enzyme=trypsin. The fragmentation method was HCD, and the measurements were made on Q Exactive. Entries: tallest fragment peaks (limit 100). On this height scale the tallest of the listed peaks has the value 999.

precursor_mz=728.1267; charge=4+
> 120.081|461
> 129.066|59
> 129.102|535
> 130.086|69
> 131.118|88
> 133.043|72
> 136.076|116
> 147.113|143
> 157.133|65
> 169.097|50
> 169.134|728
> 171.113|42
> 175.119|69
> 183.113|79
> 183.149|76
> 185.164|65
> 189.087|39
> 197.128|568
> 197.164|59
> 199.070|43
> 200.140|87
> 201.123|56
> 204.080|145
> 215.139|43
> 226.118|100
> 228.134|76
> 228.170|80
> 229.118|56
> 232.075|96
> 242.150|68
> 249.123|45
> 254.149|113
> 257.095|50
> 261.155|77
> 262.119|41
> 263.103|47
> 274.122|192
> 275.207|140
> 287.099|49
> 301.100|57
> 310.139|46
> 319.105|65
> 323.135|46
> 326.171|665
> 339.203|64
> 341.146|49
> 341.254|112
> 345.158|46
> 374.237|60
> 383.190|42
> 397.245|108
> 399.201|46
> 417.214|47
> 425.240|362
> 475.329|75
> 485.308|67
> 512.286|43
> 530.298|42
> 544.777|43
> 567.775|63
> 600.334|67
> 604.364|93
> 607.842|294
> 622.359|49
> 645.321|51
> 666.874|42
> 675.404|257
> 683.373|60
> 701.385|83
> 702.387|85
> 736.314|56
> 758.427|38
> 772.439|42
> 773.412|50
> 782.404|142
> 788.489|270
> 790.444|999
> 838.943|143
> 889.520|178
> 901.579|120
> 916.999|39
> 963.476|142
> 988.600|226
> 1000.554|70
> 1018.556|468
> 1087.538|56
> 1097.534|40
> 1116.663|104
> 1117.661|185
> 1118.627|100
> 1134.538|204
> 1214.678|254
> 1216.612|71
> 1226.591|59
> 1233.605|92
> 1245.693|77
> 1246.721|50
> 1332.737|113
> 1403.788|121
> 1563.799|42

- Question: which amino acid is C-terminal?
  It is lysine (K).

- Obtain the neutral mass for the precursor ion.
  Using (m/z − 1.00728) × 4, the mass is 2908.478 Da.

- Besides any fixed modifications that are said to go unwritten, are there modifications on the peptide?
  Yes, the following: carbamidomethylation on C14.

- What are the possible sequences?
  1) KVIGSDTFDNGVIC[+57.0215]ASEQSIIAETVKK, 0.99

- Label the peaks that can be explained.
  immonium F at 120.081; y1-H2O at 129.102; y1-NH3 at 130.086; immonium C(cam) at 133.043; y1 at 147.113; b2 at 228.170; y2 at 275.207; internal DNG at 287.099; internal C[+57.0215]AS at 319.105; b3 at 341.254; internal IC[+57.0215]A at 345.158; y4 at 475.329; b5 at 485.308; b11²⁺ at 567.775; b6 at 600.334; y5 at 604.364; y12²⁺ at 666.874; y6 at 675.404; b7-H2O at 683.373; b7 at 701.385; y13²⁺ at 702.387; y14²⁺ at 782.404; y7 at 788.489; y15²⁺ at 838.943; y8 at 901.579; y17²⁺ at 916.999; b9 at 963.476; y9 at 988.600; y10 at 1116.663; b11 at 1134.538; b12 at 1233.605; y11 at 1245.693; y12 at 1332.737; y13 at 1403.788; y14 at 1563.799
Looks chimeric with: AGIPVEVPAFTLNK, 2+, precursor 728.41. Ions: b2 at 129.066; b3 at 242.150; y2 at 261.155; b4 at 339.203; y3 at 374.237; y5 at 622.359; y7 at 790.444; y9 at 1018.556; y11 at 1214.678